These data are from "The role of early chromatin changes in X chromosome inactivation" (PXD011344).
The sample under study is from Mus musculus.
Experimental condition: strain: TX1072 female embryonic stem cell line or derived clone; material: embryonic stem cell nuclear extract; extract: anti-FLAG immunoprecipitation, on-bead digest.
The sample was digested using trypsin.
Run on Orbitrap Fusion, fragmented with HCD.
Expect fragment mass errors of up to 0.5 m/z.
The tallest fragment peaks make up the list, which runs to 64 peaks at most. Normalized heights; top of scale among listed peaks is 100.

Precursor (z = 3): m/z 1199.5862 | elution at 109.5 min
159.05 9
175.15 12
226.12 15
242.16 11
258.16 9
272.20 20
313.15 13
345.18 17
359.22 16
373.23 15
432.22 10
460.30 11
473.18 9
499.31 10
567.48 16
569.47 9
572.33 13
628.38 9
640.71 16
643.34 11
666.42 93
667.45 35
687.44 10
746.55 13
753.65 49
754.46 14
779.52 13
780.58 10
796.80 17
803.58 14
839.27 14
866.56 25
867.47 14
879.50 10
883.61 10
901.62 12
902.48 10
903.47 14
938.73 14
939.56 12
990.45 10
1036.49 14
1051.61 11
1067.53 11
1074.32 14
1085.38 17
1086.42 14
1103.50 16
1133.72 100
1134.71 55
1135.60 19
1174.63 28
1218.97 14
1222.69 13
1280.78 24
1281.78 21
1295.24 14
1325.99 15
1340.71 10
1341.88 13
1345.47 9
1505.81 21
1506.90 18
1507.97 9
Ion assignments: 175.15 y1 +R, 272.20 y2 +P, 359.22 y3 +S, 569.47 y5 +PL, 666.42 y6 +P, 779.52 y7 +L, 866.56 y8 +S, 1133.72 y11 +PGL, 567.48 y11++, 1280.78 y12 +F, 1505.81 y15 +PGA, 753.65 y15++, 242.16 b3 +SPG, 313.15 b4 +A, 499.31 b5 +W, 687.44 b7 +TS, 903.47 b9 +SE, 990.45 b10 +S, 1103.50 b11 +L, 1174.63 b12 +A, 1295.24 y28-H2O++, 572.33 a6, 159.05 W immonium, 667.45 y6 iso1, 867.47 y8 iso1, 1134.71 y11 iso1, 1281.78 y12 iso1, 1506.90 y15 iso1
ID: SPGAWTSSESLASDDGGASGALSPGAFPGLSLPPLSPR
Probability correct: 99%
Modified residues: none
Elemental formula: C157H242N42O55
Mass error: -1.8 ppm
Intensity explained: 60%
Bonds covered: 18 of 37
Protein match: KN motif and ankyrin repeat domain-containing protein 3 (Kank3, Q9Z1P7)
Protein positions: 84-121
Species: Mus musculus
Stretches of unproven order: S1-G3, T6-S7, S8-E9, S13-S23, P24-A26, P28-L30, P34-L35